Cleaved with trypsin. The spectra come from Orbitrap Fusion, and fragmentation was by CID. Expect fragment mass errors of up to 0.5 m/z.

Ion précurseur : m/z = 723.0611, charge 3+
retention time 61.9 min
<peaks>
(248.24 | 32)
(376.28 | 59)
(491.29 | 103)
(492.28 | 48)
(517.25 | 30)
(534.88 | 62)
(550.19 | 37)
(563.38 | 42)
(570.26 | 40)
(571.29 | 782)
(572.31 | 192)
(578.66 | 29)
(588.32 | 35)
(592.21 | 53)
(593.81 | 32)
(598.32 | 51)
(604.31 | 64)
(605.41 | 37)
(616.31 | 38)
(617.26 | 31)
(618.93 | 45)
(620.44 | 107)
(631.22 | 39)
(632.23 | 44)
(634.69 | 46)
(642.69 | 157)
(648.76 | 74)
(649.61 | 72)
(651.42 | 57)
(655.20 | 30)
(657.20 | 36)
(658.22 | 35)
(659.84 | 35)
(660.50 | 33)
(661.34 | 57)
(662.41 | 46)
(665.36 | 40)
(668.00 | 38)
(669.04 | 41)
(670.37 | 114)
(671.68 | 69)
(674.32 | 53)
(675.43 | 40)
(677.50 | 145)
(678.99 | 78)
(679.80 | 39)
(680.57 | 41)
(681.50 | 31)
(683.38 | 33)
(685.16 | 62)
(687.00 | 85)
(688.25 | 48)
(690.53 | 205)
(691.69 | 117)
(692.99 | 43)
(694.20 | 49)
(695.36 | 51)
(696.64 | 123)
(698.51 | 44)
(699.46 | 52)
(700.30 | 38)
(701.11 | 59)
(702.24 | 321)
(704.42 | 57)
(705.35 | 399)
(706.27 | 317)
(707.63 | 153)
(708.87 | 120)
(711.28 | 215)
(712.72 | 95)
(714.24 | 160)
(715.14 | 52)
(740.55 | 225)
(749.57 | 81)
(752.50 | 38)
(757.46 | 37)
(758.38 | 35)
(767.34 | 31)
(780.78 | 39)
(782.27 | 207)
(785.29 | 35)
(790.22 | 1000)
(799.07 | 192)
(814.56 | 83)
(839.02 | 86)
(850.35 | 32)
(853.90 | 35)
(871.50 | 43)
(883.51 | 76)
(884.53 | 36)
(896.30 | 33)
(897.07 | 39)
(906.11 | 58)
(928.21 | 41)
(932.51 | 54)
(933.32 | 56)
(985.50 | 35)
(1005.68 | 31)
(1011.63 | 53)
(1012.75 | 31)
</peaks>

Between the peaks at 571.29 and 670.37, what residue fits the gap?
Peak-to-peak difference 99.08; matches valine (V), residue mass 99.07.

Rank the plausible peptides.
  [TMT6plex]-GEIIAK[Acetyl]QGGGGGGGSVPGIER: very high, 99%

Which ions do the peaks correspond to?
y5 = 571.29, y6 = 670.37, y7 = 757.46, y8 = 814.56, y9 = 871.50, y11 = 985.50, b6 = 883.51, b7 = 1011.63, b11^2+ = 620.44, b13^2+ = 677.50, b15^2+ = 749.57, b16^2+ = 799.07, b16-H2O^2+ = 790.22, y15^2+ or b4 = 642.69, b15-H2O^2+ or y7-NH3 = 740.55, y5 iso1 = 572.31, b6 iso1 = 884.53, b7 iso1 = 1012.75

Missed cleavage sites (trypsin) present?
There are none.

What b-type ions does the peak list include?
b6, b7, b11, b13, b15 and b16.

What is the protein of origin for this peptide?
Heterogeneous nuclear ribonucleoprotein M (HNRNPM, P52272), residues 383 to 403.